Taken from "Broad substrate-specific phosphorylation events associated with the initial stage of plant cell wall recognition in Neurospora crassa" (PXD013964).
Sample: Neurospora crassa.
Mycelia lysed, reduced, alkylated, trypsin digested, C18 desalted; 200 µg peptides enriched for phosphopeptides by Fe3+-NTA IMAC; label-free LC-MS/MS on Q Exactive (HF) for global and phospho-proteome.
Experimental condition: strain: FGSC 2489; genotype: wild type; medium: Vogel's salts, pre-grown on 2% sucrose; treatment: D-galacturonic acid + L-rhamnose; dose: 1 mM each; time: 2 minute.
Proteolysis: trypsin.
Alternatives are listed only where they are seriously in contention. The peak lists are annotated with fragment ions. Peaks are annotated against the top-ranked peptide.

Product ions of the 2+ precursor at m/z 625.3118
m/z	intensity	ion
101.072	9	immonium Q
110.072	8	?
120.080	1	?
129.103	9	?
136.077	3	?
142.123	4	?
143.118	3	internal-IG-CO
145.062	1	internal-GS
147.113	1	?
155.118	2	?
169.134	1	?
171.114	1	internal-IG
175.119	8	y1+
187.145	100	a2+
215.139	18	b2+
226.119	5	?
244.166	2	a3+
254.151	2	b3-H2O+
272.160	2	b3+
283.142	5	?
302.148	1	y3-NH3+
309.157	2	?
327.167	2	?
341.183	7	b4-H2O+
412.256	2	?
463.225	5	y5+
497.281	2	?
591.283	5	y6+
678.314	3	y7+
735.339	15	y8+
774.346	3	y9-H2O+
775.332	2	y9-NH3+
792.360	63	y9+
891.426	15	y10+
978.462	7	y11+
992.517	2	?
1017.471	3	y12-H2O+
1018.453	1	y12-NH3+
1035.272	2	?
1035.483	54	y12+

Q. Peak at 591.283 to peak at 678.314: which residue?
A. That is a gap of 87.031, so it matches serine (S) (residue mass 87.032).

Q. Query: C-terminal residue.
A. The residue is arginine (R).

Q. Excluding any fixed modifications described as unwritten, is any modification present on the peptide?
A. Nope.

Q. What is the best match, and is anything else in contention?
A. TIGSVGGSQGSGSR
Certainty: confident